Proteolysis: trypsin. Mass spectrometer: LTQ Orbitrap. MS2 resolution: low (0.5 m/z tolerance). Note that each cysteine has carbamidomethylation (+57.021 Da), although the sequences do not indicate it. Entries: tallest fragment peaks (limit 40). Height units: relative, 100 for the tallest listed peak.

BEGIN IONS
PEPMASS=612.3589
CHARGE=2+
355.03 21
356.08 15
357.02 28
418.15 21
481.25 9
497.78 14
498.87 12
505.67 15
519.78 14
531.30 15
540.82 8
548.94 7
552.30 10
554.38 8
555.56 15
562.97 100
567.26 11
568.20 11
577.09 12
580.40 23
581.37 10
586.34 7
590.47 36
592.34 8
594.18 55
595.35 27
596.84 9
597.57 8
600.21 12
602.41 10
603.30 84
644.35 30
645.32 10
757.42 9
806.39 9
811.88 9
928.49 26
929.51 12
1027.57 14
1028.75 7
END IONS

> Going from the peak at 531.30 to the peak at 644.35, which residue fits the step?
Gap 113.05: leucine or isoleucine (L/I), residue mass 113.08.

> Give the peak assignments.
562.97  y11++
603.30  precursor-H2O++
644.35  y6
928.49  y9
580.40  b6
418.15  y4
531.30  y5
1027.57  y10
929.51  y9 iso1
552.30  a6
581.37  b6 iso1
645.32  y6 iso1
806.39  b8
757.42  y7
1028.75  y10 iso1

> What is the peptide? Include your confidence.
VPVGNILLGEGR, probability 99%

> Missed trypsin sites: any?
It has none.

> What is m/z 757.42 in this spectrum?
The peak at m/z 757.42 comes from y7, that is, the last 7 residues (ILLGEGR), charge 1+.